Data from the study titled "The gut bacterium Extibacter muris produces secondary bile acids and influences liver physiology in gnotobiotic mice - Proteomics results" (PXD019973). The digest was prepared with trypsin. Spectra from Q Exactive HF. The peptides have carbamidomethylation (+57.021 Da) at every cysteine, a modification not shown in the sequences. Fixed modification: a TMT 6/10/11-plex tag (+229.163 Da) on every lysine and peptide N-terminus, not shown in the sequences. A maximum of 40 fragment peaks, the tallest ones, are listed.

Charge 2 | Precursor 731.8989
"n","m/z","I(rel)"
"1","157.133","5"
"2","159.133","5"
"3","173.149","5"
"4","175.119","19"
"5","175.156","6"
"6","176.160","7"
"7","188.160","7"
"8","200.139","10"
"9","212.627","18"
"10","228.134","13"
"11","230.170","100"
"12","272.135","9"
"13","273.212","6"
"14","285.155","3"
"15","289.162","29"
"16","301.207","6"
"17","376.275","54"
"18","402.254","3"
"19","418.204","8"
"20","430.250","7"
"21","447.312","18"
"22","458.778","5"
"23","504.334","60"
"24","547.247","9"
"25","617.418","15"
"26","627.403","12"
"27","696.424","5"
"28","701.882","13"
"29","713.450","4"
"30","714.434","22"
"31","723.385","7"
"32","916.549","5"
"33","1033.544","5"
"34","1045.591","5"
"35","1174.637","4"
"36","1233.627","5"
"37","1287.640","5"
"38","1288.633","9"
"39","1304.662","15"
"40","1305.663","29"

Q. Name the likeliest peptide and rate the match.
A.
1) AEKEEENR | 99%

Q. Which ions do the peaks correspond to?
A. 175.12 [y1], 289.16 [y2], 418.20 [y3], 547.25 [y4], 1033.54 [y6], 301.21 [b1], 430.25 [b2], 916.55 [b4], 458.78 [b4++], 1045.59 [b5], 1174.64 [b6], 272.14 [y2-NH3], 273.21 [a1], 402.25 [a2], 723.39 [p-NH3++], 230.17 [cleaved tag]